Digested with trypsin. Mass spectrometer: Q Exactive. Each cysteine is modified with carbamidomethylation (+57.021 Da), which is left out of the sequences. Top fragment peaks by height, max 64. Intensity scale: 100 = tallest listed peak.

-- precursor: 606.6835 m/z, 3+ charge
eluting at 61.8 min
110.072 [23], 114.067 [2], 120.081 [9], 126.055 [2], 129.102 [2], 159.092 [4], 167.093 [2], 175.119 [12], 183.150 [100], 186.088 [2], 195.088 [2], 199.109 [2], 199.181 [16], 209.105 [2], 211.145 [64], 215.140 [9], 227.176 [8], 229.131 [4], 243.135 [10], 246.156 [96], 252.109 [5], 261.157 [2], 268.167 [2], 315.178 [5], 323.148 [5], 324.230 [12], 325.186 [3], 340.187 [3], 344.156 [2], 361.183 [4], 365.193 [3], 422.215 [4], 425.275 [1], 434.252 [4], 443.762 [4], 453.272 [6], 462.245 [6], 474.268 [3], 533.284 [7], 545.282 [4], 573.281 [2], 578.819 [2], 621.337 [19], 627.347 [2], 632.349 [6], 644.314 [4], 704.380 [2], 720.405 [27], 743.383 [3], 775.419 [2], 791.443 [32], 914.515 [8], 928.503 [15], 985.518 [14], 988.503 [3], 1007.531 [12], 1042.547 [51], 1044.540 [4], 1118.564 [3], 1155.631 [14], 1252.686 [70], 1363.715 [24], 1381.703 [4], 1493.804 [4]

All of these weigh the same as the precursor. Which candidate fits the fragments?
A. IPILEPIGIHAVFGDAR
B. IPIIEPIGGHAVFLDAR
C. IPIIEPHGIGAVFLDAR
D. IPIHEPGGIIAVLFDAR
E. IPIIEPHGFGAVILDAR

B fits best. Matches among the b and y ions: 10 for A, 14 for B, 12 for C, 9 for D and 9 for E.

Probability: 0.99
Annotation: 110.072 H immonium, 120.081 F immonium, 167.093 internal GH-CO, 175.119 y_1, 183.150 a_2, 195.088 internal GH, 199.181 internal II-CO, 209.105 internal HA, 211.145 b_2, 215.140 internal IE-CO, 227.176 internal II, 229.131 y_2-NH3, 243.135 internal IE, 246.156 y_2, 252.109 internal GGH, 268.167 internal PIG, 323.148 internal GGHA, 324.230 b_3, 325.186 internal PIGG, 340.187 internal IEP, 344.156 y_3-NH3, 361.183 y_3, 365.193 internal IGGH, 453.272 internal PIIE, 462.245 internal PIGGH, 474.268 y_4, 533.284 internal PIGGHA, 621.337 y_5, 720.405 y_6, 791.443 y_7, 928.503 y_8, 985.518 y_9, 1042.547 y_10, 1155.631 y_11, 1252.686 y_12, 1363.715 y_13-H2O